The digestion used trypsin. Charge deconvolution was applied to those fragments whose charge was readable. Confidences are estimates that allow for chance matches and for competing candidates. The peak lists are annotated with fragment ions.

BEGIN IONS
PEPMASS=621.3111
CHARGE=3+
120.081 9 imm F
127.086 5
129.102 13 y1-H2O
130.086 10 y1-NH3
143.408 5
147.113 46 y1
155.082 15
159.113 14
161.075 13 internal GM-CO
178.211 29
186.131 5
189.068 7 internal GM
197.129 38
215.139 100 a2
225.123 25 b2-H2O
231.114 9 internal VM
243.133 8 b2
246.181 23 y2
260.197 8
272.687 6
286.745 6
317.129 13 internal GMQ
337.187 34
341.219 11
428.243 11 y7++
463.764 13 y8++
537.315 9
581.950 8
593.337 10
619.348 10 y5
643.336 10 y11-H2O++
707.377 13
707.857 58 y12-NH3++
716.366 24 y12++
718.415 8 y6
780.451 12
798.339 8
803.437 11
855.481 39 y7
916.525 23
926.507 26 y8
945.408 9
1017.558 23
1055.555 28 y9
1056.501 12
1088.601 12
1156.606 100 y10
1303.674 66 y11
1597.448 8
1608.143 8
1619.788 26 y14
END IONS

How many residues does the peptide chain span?
Residues: 16.

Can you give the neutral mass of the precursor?
1860.911 Da. Working: subtract the proton mass 1.00728 from the m/z, then multiply by 3.

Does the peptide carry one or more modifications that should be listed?
No modification to report.

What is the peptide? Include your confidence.
#1 ELGMQFTEAHVMEIVK 99%

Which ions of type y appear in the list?
y1, y2, y5, y6, y7, y8, y9, y10, y11, y12 and y14.

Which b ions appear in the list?
b2.